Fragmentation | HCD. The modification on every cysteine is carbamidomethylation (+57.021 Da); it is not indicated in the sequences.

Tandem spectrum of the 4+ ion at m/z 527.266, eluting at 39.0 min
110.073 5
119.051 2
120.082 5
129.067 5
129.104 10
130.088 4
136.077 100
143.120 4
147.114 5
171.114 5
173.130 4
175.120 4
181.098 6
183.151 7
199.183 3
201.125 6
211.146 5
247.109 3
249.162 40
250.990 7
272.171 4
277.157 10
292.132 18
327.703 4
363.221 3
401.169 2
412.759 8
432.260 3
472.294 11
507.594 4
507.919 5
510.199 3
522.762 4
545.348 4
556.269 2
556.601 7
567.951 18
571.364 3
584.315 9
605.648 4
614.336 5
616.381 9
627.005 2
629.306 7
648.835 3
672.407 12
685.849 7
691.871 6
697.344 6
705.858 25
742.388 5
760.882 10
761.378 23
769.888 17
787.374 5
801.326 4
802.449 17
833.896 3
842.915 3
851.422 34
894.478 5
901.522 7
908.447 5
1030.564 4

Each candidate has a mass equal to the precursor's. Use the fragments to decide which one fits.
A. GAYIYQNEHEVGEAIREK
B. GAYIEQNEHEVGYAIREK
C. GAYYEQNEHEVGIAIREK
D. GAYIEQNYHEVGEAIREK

A, i.e. GAYIYQNEHEVGEAIREK.

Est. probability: 0.99
Assignments:
immonium Y 136.077
internal-YI-28 249.162
y14^2 851.422
y12^2 705.858
y13-17^2 761.378
y14^3 567.951
b3 292.132
y7 802.449
y13^2 769.888
y13-18^2 760.882
y1-18 129.104
internal-YI 277.157
y10^2 584.315
y5 616.381
y8 901.522
y12-17^2 697.344
immonium H 110.073
y1 147.114
b2 129.067
y4 545.348
y9 1030.564
y15^3 605.648
y1-17 130.088
p-18^4 522.762
y14-17^2 842.915
y11^2 648.835
y3 432.260
internal-NEHE 510.199